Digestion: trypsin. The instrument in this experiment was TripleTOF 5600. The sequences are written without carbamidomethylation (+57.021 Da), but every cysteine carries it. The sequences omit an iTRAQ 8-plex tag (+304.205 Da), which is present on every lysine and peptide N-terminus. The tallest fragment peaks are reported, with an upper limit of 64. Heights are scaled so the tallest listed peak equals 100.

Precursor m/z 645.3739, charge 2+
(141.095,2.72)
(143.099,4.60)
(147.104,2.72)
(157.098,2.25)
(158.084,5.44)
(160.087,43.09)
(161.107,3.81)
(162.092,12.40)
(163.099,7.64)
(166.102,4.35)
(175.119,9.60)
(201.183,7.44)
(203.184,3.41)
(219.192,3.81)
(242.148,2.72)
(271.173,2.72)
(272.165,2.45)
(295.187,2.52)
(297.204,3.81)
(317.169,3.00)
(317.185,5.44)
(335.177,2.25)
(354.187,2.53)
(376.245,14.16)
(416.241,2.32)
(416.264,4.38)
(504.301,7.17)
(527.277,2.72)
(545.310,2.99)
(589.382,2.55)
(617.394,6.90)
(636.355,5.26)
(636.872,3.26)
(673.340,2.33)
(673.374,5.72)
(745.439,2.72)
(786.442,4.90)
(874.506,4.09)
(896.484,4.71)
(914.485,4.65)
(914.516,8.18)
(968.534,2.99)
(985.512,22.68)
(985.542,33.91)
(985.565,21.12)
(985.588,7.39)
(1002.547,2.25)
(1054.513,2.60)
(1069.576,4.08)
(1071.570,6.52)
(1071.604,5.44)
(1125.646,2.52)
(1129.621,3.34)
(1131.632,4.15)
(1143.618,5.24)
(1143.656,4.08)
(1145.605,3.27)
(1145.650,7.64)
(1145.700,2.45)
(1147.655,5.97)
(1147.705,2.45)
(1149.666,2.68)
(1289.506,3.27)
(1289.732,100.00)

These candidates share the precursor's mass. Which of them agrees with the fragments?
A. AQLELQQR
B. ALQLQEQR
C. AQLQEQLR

The answer is C, AQLQEQLR.

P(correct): 99%
Fragment ions: 175.119 y1+, 271.173 y2-NH3+, 376.245 b1+, 416.264 y3+, 504.301 b2+, 545.310 y4+, 617.394 b3+, 636.872 precursor-NH3++, 673.374 y5+, 745.439 b4+, 786.442 y6+, 874.506 b5+, 896.484 y7-H2O+, 914.516 y7+, 985.512 b6-NH3+, 1002.547 b6+